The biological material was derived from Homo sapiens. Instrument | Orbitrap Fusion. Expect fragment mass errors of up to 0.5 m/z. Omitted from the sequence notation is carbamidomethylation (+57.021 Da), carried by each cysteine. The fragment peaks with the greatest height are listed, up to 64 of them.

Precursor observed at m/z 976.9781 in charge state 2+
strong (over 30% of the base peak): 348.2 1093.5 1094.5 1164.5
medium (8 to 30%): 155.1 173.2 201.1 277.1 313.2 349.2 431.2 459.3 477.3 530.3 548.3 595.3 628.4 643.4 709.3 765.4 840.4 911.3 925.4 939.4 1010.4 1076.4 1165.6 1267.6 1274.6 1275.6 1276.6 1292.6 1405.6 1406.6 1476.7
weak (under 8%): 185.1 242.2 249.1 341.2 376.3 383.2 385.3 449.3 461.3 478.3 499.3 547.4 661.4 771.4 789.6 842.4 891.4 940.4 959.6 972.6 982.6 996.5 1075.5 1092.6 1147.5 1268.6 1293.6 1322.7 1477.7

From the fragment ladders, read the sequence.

Since the precursor at m/z 976.9781 has charge 2+, its neutral mass is 1951.942 Da.

y ladder as read from the C-terminus, with water plus a proton (19.018) as the base:
y? 155.1: +136.1 = a gap, not read here
y? 385.3: +230.2 = a gap, perhaps D + D, or E + T, or M + V
y? 499.3: +114.0 = N
y? 628.4: +129.1 = E
y? 765.4: +137.0 = H
y? 925.4: +160.0 = C(+57.02)
y? 996.5: +71.1 = A
y? 1093.5: +97.0 = P
y? 1164.5: +71.0 = A
y? 1292.6: +128.1 = K/Q
y? 1405.6: +113.0 = L/I
y? 1476.7: +71.1 = A
Remainder from the last y ion to MH+: 476.2 = a gap, not read here

The b ladder begins at 1.007 (a proton) and is read from the N-terminus:
b2 201.1: +200.1 = a gap, perhaps A + E, or L/I + S, or T + V
b3 348.2: +147.1 = F
b4 477.3: +129.1 = E
b5 548.3: +71.0 = A
b6 661.4: +113.1 = L/I
b7 789.6: +128.2 = K/Q

Partial sequence: <gap 200.1>FEAL(K/Q)APACHEN<gap 230.2><gap 136.1>. L = Leu or Ile.

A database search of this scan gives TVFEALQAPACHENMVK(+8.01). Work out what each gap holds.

The gap of 200.1 is TV, calculated 200.116.
The gap of 230.2 is MV, calculated 230.109.
The gap of 136.1 is K(+8.01), calculated 136.109.
Peptide mass: 1951.938 Da (calculated).

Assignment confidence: 99%
Identified fragments:
  155.1 y1
  173.2 a2
  201.1 b2
  348.2 b3
  385.3 y3
  449.3 a4
  459.3 b4-H2O
  477.3 b4
  499.3 y4
  530.3 b5-H2O
  547.4 y9(2+)
  548.3 b5
  628.4 y5
  643.4 b6-H2O
  661.4 b6
  765.4 y6
  771.4 b7-H2O
  789.6 b7
  842.4 b8-H2O
  925.4 y7
  996.5 y8
  1010.4 b10-H2O
  1075.5 y9-H2O
  1076.4 y9-NH3
  1093.5 y9
  1094.5 y9 13C
  1147.5 y10-NH3
  1164.5 y10
  1165.6 y10 13C
  1274.6 y11-H2O
  1275.6 y11-NH3
  1276.6 y11-NH3 13C
  1292.6 y11
  1293.6 y11 13C
  1405.6 y12
  1406.6 y12 13C
  1476.7 y13
  1477.7 y13 13C